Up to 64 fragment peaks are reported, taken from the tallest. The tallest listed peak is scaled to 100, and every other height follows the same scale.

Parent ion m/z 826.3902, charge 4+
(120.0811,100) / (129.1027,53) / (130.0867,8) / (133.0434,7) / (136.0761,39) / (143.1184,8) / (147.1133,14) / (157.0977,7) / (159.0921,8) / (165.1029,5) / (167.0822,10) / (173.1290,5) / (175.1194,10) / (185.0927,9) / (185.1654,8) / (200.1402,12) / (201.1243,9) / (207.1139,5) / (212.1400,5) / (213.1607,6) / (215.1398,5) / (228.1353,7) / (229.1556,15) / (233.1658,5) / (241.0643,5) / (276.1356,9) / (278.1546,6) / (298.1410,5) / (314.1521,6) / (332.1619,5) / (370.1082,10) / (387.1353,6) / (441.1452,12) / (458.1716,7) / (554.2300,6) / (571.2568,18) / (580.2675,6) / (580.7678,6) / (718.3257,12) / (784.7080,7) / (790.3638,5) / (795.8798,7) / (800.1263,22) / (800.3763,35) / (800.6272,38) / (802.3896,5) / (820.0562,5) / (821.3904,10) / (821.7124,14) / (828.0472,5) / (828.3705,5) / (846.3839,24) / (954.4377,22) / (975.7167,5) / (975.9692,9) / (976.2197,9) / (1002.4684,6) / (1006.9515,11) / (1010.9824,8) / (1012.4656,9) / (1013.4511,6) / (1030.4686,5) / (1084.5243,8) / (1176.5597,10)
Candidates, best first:
- C[Carbamidomethyl]PEALFQPSFLGMESC[Carbamidomethyl]GIH[Carbamidomethyl]ETVYNSIMK (0.30)
Observed mass: 3301.532 Da
Interpreted peaks: 147.11 y1 | 278.15 y2 | 1006.95 y17^2+ | 387.14 b3 | 458.17 b4 | 571.26 b5 | 718.33 b6 | 846.38 b7 | 1030.47 b9 | 129.10 y1-18 | 130.09 y1-17 | 795.88 y13-18^2+ | 828.37 b7-18 | 1012.47 b9-18 | 1013.45 b9-17 | 133.04 a1 | 1002.47 a9 | 298.14 int PEA | 314.15 int PSF-18 | 332.16 int PSF | 120.08 imm F | 136.08 imm Y

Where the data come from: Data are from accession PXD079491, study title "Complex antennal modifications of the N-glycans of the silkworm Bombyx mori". The sample was taken from Bombyx mori. Digestion of the proteins employed trypsin. Fragment spectra were generated by HCD and measured on Q Exactive HF.